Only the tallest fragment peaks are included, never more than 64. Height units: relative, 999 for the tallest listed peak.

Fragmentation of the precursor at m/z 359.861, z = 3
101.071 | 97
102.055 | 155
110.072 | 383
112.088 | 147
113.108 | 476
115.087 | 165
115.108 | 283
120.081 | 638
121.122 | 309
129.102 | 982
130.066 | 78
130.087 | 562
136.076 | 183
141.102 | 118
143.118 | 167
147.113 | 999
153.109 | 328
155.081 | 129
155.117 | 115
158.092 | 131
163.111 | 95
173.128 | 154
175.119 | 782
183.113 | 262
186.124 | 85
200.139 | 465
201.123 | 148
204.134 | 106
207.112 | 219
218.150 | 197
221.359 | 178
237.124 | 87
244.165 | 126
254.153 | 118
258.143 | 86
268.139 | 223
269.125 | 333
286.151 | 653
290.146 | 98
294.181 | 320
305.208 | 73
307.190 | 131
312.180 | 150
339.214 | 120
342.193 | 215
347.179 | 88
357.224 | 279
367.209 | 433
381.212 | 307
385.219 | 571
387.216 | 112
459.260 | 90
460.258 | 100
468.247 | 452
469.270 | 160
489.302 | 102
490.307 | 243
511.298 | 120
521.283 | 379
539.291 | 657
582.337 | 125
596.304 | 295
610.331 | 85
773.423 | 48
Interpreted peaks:
102.055: a1
112.088: immonium R-NH3
120.081: immonium F
129.102: y1-H2O
130.087: y1-NH3
147.113: y1
155.081: internal PG
268.139: b2-H2O
269.125: b2-NH3
286.151: b2
290.146: y6-NH3^2+
294.181: y2
347.179: y7^2+
357.224: a3
367.209: b3-H2O
381.212: y3
385.219: b3
468.247: y4
511.298: a5
521.283: b5-H2O
539.291: b5
582.337: a6
596.304: y6
610.331: b6
Sequences that fit:
#1 ERVPGASSFK | almost certain
PTMs: none
Elemental formula: C47H76N14O15
Monoisotopic mass: 1076.5615 Da
Explained intensity: 55%
Observed mass: 1076.561 Da
Residues whose order the peaks leave open: E1-R2

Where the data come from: Sampled organism(s): Homo sapiens. Experimental condition: material: liver tissue; method: LC-MS/MS, Q Exactive HF. Digested with trypsin. Precursors were fragmented using HCD.